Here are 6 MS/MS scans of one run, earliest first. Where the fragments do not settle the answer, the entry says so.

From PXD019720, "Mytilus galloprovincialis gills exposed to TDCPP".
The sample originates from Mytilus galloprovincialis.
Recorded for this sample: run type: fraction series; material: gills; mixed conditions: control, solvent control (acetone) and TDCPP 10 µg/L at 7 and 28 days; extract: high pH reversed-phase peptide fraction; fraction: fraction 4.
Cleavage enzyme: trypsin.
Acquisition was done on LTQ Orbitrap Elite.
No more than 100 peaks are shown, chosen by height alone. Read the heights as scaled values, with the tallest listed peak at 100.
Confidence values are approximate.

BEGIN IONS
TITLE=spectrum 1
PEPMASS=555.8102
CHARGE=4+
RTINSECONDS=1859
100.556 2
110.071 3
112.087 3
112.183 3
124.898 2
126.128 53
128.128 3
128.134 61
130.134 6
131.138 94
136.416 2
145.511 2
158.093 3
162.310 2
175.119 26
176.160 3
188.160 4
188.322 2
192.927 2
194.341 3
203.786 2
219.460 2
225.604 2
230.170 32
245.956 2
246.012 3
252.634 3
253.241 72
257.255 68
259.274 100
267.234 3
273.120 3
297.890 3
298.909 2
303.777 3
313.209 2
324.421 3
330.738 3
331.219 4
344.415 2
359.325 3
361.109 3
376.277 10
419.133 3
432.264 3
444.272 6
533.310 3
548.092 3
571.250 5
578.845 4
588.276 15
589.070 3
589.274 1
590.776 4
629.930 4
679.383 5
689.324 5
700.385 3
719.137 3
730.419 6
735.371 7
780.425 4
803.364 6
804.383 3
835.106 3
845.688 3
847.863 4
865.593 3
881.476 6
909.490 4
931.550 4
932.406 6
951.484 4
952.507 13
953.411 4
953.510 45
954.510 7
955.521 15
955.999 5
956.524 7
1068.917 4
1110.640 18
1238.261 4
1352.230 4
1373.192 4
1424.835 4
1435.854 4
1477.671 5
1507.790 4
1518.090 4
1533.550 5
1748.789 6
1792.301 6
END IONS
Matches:
1. (tmt)-K(tmt)TENK(tmt)ENTPSNDR - 90%
Organism: Mytilus galloprovincialis
Fragment assignments: 112.087 is imm. R-NH3, 126.128 is tag reporter, 128.128 is tag reporter, 128.134 is tag reporter, 130.134 is tag reporter, 131.138 is tag reporter, 158.093 is y1-NH3, 175.119 is y1, 230.170 is cleaved tag, 273.120 is y2-NH3, 571.250 is y5-NH3, 588.276 is y5, 589.274 is y5 iso1, 689.324 is y6, 803.364 is y7, 931.550 is b4, 932.406 is y8

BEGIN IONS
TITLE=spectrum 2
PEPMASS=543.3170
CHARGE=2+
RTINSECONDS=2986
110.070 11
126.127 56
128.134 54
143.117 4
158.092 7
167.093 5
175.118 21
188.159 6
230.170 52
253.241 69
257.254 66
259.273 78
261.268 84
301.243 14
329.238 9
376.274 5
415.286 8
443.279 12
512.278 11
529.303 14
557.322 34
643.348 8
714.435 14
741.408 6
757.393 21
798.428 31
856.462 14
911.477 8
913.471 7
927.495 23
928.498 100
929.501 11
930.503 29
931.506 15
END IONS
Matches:
1. (tmt)-VNNPSGIR - 90%
Organism: Mytilus galloprovincialis
Fragment assignments: 126.127 is tag reporter, 128.134 is tag reporter, 158.092 is y1-NH3, 175.118 is y1, 230.170 is cleaved tag, 301.243 is a1, 329.238 is b1, 415.286 is a2, 443.279 is b2, 512.278 is y5-NH3, 529.303 is y5, 557.322 is b3, 643.348 is y6, 741.408 is b5, 757.393 is y7, 798.428 is b6

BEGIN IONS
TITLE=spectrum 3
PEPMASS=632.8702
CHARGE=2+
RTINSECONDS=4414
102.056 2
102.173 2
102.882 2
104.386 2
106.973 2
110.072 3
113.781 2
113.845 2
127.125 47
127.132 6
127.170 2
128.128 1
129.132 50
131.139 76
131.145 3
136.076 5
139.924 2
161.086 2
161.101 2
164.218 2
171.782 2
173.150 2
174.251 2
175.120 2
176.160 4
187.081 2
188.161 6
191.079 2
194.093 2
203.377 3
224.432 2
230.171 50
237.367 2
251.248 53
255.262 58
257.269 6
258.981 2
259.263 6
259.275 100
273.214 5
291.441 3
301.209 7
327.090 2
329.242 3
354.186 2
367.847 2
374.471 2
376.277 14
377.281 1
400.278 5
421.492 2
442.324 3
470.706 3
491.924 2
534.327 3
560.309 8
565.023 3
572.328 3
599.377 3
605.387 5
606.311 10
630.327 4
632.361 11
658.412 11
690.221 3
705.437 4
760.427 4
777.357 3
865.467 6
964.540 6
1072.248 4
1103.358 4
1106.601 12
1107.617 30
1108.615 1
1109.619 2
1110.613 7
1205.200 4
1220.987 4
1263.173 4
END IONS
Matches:
1. (tmt)-AVC(cam)VTEK(tmt) - 60%
2. something unlisted - 40%
Fragment assignments: 102.056 is imm. E, 127.125 is tag reporter, 127.132 is tag reporter, 128.128 is tag reporter, 129.132 is tag reporter, 131.139 is tag reporter, 131.145 is tag reporter, 230.171 is cleaved tag, 273.214 is a1, 301.209 is b1, 376.277 is y1, 377.281 is y1 iso1, 400.278 is b2, 560.309 is b3, 705.437 is y4, 760.427 is b5, 865.467 is y5, 964.540 is y6

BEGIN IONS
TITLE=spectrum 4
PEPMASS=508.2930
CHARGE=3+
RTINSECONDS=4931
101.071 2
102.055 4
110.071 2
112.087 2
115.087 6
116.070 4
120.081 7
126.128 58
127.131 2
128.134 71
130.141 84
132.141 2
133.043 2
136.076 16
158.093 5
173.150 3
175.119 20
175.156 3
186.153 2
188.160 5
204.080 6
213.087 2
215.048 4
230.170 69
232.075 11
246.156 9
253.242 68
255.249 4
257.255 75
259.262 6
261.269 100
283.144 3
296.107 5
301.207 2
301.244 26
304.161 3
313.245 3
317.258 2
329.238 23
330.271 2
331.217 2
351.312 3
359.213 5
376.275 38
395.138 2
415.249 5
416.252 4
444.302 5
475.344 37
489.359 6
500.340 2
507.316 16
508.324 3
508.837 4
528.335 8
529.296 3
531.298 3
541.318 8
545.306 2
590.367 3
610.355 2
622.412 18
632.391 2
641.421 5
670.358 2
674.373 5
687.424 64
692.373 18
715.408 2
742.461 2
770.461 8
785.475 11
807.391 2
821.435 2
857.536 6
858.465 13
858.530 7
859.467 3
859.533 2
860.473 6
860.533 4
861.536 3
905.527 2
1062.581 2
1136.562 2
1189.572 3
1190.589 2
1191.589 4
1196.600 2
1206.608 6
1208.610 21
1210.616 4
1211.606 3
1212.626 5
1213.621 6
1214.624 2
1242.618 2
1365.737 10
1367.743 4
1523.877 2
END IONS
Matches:
1. (tmt)-EK(tmt)DFLQER - 85%
2. something unlisted - 15%
Organism: Mytilus galloprovincialis
Fragment assignments: 101.071 is imm. Q, 102.055 is imm. E, 112.087 is imm. R-NH3, 120.081 is imm. F, 126.128 is tag reporter, 127.131 is tag reporter, 128.134 is tag reporter, 130.141 is tag reporter, 158.093 is y1-NH3, 175.119 is y1, 230.170 is cleaved tag, 304.161 is y2, 331.217 is a1, 359.213 is b1, 545.306 is y4, 610.355 is b6^2, 674.373 is y5-H2O, 692.373 is y5, 807.391 is y6

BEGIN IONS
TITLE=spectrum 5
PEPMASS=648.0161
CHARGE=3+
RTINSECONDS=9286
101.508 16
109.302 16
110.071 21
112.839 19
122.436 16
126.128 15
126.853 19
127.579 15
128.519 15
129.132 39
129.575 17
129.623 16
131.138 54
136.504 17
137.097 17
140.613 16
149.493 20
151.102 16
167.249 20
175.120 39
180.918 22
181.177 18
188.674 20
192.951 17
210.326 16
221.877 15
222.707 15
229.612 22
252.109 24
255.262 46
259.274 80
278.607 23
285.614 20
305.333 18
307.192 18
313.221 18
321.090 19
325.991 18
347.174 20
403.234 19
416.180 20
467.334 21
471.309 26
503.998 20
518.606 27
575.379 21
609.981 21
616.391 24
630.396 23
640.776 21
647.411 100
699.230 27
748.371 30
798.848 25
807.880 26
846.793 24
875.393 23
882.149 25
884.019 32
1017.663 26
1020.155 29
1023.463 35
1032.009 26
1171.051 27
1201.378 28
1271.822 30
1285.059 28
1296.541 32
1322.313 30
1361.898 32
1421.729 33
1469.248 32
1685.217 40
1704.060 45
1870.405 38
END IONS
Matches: unknown

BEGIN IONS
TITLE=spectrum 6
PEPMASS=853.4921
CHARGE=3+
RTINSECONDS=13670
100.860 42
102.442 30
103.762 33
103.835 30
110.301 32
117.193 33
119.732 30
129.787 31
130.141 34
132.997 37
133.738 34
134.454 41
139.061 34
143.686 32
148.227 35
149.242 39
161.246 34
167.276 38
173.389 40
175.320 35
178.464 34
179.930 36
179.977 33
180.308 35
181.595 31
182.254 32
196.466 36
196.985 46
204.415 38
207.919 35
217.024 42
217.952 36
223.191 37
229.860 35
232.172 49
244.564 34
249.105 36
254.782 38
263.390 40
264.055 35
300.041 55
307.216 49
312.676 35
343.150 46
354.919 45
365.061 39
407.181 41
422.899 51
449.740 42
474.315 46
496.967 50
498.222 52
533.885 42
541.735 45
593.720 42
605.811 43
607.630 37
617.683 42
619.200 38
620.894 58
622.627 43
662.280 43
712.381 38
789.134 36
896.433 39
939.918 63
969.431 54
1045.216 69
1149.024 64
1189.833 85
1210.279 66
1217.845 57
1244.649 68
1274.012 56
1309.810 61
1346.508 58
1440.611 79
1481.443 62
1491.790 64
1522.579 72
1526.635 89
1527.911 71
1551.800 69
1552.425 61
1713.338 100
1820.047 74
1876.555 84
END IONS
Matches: unidentified